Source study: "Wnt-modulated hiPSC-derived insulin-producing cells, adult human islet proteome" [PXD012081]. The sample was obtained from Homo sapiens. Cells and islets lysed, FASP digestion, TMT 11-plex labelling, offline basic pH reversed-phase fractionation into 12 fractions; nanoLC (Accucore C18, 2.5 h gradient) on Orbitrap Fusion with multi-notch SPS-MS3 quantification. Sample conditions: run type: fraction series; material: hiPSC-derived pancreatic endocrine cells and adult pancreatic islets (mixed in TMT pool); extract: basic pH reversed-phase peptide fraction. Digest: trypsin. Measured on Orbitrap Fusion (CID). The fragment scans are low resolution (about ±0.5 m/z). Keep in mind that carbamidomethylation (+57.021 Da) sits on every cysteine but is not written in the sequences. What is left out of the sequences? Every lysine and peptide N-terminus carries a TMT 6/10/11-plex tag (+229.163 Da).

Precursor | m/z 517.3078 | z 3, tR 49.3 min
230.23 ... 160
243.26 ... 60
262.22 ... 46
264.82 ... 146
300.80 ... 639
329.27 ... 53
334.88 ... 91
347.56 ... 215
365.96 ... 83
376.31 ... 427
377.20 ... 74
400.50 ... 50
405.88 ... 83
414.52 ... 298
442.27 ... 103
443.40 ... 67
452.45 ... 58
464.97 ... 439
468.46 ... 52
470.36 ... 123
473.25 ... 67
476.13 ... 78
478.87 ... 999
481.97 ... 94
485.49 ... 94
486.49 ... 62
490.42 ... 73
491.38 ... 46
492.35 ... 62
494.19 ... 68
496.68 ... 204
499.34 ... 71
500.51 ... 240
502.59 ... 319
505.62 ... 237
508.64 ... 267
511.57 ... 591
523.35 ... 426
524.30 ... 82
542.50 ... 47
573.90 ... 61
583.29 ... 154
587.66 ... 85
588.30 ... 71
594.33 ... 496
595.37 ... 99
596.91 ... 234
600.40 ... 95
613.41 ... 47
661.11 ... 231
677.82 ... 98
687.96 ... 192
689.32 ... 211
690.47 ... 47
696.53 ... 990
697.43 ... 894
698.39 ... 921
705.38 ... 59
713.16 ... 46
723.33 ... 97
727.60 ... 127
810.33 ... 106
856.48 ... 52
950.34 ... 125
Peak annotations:
* 376.31 = y1 +K
* 523.35 = y2 +F
* 262.22 = y2(2+)
* 594.33 = y3 +A
* 723.33 = y4 +E
* 476.13 = y6(2+) +IN
* 329.27 = b1 +V
* 485.49 = b2 +R
* 243.26 = b2(2+)
* 600.40 = b3 +D
* 300.80 = b3(2+)
* 414.52 = b5(2+) +IN
* 478.87 = b6(2+) +E
* 705.38 = y4-H2O
* 583.29 = b3-NH3
* 511.57 = p-H2O(3+)
* 377.20 = y1 iso1
* 524.30 = y2 iso1
* 595.37 = y3 iso1
Peptide: VRDINEAFK, probability 0.99
Chemical formula: C64[13C]8H118N16[15N]2O19; Calculated monoisotopic mass: 1548.9030 Da; Precursor error: -0.9 ppm; Explained intensity: 38%; Bond coverage: 7 of 8; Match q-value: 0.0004; Precursor neutral mass: 1548.902 Da; Order not shown by the fragments: I4-N5